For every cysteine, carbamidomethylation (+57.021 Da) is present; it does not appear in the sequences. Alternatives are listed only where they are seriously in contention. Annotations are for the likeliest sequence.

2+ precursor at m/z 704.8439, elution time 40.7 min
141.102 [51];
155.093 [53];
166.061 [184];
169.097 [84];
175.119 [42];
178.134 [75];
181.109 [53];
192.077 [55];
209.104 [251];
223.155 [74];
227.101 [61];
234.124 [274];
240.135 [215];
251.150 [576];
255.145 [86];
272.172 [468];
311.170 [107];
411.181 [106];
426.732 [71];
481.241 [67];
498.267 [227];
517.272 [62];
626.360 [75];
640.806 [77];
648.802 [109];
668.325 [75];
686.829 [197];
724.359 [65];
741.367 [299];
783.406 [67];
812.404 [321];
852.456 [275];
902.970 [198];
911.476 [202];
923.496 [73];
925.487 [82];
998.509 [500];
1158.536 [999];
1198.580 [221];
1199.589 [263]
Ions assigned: 175.119 (y1); 272.172 (y2); 498.267 (y4); 741.367 (y6); 812.404 (y7); 911.476 (y8); 998.509 (y9); 1158.536 (y10); 251.150 (b2); 411.181 (b3); 668.325 (b6); 255.145 (y2-NH3); 481.241 (y4-NH3); 223.155 (a2); 227.101 (int(PE))
Top hit: LHCSVAGWPEPR
Confidence in the match: 99%
Formula: C62H93N19O17S
Calculated mass: 1407.6718 Da
Cleavages seen: 8 of 11
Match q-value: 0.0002
Protein's organism: Mus musculus
Residues whose order the peaks leave open: L1-H2, G7-W8, P9-E10

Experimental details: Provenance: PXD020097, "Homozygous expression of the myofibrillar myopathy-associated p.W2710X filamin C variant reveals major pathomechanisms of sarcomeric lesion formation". organism=Mus musculus. The sample: material: soleus muscle fiber sarcoplasm, laser-microdissected; extract: tryptic digest. The proteins underwent trypsin digestion. Spectrometer: Q Exactive.